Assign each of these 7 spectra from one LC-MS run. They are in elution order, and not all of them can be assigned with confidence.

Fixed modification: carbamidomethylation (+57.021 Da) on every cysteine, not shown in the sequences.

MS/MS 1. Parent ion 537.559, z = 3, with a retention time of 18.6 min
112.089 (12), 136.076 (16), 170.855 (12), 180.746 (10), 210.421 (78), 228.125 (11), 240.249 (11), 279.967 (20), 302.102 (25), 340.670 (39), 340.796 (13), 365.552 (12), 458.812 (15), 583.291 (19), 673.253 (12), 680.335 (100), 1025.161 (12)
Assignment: YHGHSM[Oxidation]SDPGSTYR (confidence 60%)
Annotation: 136.076 = imm. Y | 340.670 = y6(2+) | 583.291 = y5 | 680.335 = y6

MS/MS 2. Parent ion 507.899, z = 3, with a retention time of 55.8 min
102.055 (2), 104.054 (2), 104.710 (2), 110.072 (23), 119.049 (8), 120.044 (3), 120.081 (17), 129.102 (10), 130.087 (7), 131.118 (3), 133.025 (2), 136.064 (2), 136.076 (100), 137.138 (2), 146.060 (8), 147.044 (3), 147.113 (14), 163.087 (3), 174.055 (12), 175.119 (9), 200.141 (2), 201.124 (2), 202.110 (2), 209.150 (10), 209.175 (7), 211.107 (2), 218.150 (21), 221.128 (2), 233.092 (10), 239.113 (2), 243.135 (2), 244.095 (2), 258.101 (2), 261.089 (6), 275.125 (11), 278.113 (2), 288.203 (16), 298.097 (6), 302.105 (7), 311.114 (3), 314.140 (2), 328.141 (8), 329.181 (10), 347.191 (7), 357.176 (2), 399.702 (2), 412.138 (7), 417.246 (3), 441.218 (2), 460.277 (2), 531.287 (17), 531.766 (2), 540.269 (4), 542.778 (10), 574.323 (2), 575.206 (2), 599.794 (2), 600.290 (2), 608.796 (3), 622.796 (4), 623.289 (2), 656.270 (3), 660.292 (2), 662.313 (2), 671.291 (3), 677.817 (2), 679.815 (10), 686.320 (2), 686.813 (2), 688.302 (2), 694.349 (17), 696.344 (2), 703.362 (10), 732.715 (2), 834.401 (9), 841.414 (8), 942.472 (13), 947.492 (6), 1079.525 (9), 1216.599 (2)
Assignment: YNCHLMENIEAK (confidence 99%)
Annotation: 102.055 = imm. E | 104.054 = imm. M | 110.072 = imm. H | 129.102 = y1-H2O | 130.087 = y1-NH3 | 136.076 = imm. Y | 147.113 = y1 | 200.141 = y2-H2O | 201.124 = y2-NH3 | 218.150 = y2 | 243.135 = int(IE) | 244.095 = int(EN) | 261.089 = b2-NH3 | 278.113 = b2 | 298.097 = int(CH) | 329.181 = y3-H2O | 347.191 = y3 | 357.176 = int(ENI) | 412.138 = int(NCH) | 460.277 = y4 | 542.778 = y9(2+) | 574.323 = y5 | 575.206 = b4 | 622.796 = y10(2+) | 671.291 = y11-NH3(2+) | 679.815 = y11(2+) | 688.302 = b11(2+) | 703.362 = y6 | 834.401 = y7 | 947.492 = y8

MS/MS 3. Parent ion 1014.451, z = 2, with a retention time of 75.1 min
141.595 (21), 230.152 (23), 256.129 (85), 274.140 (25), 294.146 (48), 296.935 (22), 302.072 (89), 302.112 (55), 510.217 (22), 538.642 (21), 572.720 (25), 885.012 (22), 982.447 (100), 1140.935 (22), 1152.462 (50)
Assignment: SSVLM[Oxidation]DVKPWDDETDM[Oxidation]K (confidence 90%)
Annotation: 230.152 = y2-CH4SO | 256.129 = b3-H2O | 274.140 = b3 | 294.146 = y2 | 510.217 = y4 | 982.447 = p-CH4SO(2+) | 1152.462 = y9

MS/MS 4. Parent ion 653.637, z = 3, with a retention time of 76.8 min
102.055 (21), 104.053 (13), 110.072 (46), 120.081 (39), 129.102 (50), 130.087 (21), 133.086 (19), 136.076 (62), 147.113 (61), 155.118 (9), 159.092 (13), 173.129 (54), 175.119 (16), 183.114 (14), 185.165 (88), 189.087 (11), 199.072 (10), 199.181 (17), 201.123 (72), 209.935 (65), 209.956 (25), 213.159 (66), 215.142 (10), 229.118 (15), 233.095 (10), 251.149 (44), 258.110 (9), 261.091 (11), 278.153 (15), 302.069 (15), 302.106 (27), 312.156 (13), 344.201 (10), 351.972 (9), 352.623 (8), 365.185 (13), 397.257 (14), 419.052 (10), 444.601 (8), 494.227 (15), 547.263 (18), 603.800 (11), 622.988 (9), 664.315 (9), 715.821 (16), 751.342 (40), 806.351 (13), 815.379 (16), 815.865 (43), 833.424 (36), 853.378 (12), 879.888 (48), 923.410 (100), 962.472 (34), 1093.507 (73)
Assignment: LSEQAERYEEMVESMK (confidence 90%)
Annotation: 102.055 = imm. E | 104.053 = imm. M | 129.102 = y1-H2O | 130.087 = y1-NH3 | 136.076 = imm. Y | 147.113 = y1 | 173.129 = a2 | 183.114 = b2-H2O | 201.123 = b2 | 278.153 = y2 | 312.156 = b3-H2O | 365.185 = y3 | 494.227 = y4 | 715.821 = y11(2+) | 751.342 = y12(2+) | 806.351 = y13-H2O(2+) | 815.379 = y13(2+) | 853.378 = y7 | 879.888 = y14(2+) | 923.410 = y15(2+)

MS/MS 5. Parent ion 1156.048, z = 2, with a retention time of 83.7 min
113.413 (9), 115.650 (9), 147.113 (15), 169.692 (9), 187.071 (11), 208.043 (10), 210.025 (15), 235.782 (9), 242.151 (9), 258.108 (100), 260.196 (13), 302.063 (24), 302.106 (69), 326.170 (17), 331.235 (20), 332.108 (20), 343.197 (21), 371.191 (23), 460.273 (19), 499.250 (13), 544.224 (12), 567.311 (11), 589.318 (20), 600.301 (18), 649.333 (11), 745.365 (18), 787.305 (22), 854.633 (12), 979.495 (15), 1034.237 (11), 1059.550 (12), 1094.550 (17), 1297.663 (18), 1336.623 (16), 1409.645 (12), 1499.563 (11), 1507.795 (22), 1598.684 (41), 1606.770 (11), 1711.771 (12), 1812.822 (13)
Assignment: GEAIQTIDM[Oxidation]NQDNYLEEAIK (confidence 90%)
Annotation: 147.113 = y1 | 187.071 = b2 | 242.151 = int(IQ) | 258.108 = b3 | 260.196 = y2 | 331.235 = y3 | 343.197 = a4 | 371.191 = b4 | 460.273 = y4 | 499.250 = b5 | 589.318 = y5 | 600.301 = b6 | 979.495 = y8 | 1094.550 = y9 | 1336.623 = y11 | 1598.684 = y13 | 1711.771 = y14 | 1812.822 = y15

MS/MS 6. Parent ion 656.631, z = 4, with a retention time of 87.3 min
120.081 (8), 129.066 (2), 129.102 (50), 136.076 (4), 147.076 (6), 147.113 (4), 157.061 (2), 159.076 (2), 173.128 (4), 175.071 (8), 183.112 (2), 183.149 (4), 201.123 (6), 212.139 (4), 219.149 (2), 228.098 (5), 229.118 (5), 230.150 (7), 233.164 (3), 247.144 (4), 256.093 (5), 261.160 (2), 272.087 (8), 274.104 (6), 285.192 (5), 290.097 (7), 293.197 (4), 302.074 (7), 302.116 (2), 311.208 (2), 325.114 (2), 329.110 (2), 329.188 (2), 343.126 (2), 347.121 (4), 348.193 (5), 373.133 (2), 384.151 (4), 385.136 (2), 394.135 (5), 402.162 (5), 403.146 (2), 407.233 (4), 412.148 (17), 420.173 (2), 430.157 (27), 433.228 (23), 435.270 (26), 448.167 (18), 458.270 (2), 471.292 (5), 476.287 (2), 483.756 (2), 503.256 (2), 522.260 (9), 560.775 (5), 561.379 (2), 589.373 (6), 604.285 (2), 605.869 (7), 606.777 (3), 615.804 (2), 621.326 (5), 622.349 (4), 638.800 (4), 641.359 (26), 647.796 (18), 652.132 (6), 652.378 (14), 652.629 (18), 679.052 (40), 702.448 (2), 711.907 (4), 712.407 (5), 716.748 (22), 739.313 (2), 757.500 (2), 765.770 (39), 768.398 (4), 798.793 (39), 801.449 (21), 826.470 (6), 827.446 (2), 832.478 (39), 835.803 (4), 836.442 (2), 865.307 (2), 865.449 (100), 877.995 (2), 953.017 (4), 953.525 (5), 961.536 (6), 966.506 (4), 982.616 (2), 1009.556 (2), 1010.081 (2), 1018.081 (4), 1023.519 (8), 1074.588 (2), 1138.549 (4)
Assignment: KTVFIIGATNRPDIIDSALLRPGR (confidence 90%)
Annotation: 120.081 = imm. F | 212.139 = b2-H2O | 230.150 = b2 | 256.093 = int(DSA-H2O) | 274.104 = int(DSA) | 311.208 = b3-H2O | 348.193 = int(TVF) | 435.270 = y8(2+) | 476.287 = b4 | 561.379 = a5 | 589.373 = b5 | 605.869 = y11(2+) | 622.349 = y17(3+) | 641.359 = y18(3+) | 652.132 = p-H2O(4+) | 652.378 = p-NH3(4+) | 652.629 = p-NH3(4+) 13C | 679.052 = y19(3+) | 702.448 = b6 | 711.907 = y13(2+) | 712.407 = y13(2+) 13C | 716.748 = y20(3+) | 765.770 = b21(3+) | 798.793 = y22(3+) | 832.478 = y23(3+) | 877.995 = b16(2+) | 953.017 = y18-NH3(2+) | 953.525 = y18-NH3(2+) 13C | 961.536 = y18(2+) | 1009.556 = y19-NH3(2+) | 1018.081 = y19(2+)
Likely co-fragmented peptide: SSDGTPFVDM[Oxidation]LK, 2+, precursor 656.81. Ions: 147.113 = y1 | 175.071 = b2 | 290.097 = b3 | 347.121 = b4 | 407.233 = y3 | 448.167 = b5 | 522.260 = y4 | 621.326 = y5 | 768.398 = y6 | 865.449 = y7 | 1023.519 = y9 | 1138.549 = y10

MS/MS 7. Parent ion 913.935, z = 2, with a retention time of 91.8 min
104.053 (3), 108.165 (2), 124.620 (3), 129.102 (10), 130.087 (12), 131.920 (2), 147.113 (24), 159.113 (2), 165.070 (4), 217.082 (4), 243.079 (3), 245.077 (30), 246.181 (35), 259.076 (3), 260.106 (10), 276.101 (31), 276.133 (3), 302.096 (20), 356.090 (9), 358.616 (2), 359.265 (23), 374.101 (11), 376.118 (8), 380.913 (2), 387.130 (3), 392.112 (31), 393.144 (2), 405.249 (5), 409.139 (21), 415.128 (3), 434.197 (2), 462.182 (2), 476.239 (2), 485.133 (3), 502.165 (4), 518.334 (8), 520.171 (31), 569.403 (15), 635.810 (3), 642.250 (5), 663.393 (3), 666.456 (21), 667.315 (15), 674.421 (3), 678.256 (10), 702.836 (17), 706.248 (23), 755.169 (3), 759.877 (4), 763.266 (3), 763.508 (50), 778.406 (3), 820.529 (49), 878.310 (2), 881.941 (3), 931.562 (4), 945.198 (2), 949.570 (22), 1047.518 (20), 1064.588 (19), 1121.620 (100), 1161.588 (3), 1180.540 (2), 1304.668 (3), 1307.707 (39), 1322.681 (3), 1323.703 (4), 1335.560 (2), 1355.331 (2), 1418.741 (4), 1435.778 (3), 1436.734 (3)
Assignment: DEM[Oxidation]QWGDEGPPPLLVK (confidence 99%)
Annotation: 104.053 = imm. M | 129.102 = y1-H2O | 130.087 = y1-NH3 | 147.113 = y1 | 217.082 = a2 | 245.077 = b2 | 246.181 = y2 | 276.101 = int(M[Oxidation]Q) | 302.096 = int(GDE) | 359.265 = y3 | 374.101 = b3-H2O | 392.112 = b3 | 405.249 = int(PPPL) | 462.182 = int(M[Oxidation]QW) | 502.165 = b4-H2O | 518.334 = int(PPPLL) | 520.171 = b4 | 569.403 = y5 | 642.250 = b5-CH4SO | 666.456 = y6 | 678.256 = a5 | 706.248 = b5 | 763.266 = b6 | 763.508 = y7 | 820.529 = y8 | 881.941 = p-CH4SO(2+) | 931.562 = y9-H2O | 949.570 = y9 | 1064.588 = y10 | 1121.620 = y11 | 1307.707 = y12 | 1418.741 = y13-NH3

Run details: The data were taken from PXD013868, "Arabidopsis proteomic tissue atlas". Sample origin: Arabidopsis thaliana. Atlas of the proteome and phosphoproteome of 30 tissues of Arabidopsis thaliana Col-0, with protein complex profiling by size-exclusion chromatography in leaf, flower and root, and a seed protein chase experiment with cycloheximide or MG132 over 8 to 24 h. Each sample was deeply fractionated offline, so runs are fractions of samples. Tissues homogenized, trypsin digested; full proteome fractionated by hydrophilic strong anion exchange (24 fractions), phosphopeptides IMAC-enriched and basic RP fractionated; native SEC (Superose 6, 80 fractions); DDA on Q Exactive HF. Recorded for this sample: strain: Columbia-0; genotype: wild type. Digestion was done with trypsin. The peptide ions were fragmented by HCD; the mass spectrometer was Q Exactive HF.